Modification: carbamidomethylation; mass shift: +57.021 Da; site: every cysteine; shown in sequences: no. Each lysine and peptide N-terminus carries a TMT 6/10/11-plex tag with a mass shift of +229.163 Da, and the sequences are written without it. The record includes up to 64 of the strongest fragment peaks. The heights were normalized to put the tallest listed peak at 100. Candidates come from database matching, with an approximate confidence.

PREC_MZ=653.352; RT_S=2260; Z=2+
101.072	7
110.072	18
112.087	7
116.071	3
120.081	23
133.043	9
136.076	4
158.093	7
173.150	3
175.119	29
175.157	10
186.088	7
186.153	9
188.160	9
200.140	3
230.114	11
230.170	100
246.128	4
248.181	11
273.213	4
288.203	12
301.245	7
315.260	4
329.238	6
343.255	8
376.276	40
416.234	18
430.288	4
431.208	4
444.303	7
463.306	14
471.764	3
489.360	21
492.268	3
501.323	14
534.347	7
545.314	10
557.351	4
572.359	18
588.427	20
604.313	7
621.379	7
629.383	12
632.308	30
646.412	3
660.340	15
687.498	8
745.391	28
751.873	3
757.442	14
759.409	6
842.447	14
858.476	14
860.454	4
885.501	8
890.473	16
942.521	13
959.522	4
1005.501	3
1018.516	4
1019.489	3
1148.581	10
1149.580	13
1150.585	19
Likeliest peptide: ADSELLCLR, 0.99
Mods: only the fixed ones | Elemental formula: C52[13C]4H97N14[15N]O18S | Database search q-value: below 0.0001 | Taxon: Danio rerio | Stretches of unproven order: S3-E4
Fragment assignments: 112.087 is imm. R-NH3 | 133.043 is imm. C(cam) | 158.093 is y1-NH3 | 175.119 is y1 | 230.170 is tag ion | 273.213 is a1 | 288.203 is y2 | 416.234 is b2 | 431.208 is y3-NH3 | 604.313 is a4 | 632.308 is b4 | 745.391 is b5 | 858.476 is b6 | 890.473 is y7 | 1005.501 is y8 | 1018.516 is b7

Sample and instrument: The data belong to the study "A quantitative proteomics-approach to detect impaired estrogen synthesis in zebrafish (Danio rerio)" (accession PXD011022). The biological material was derived from Danio rerio. Experimental condition: material: testis; time: 21 days exposure. Proteins were proteolysed with trypsin. Measured on Q Exactive.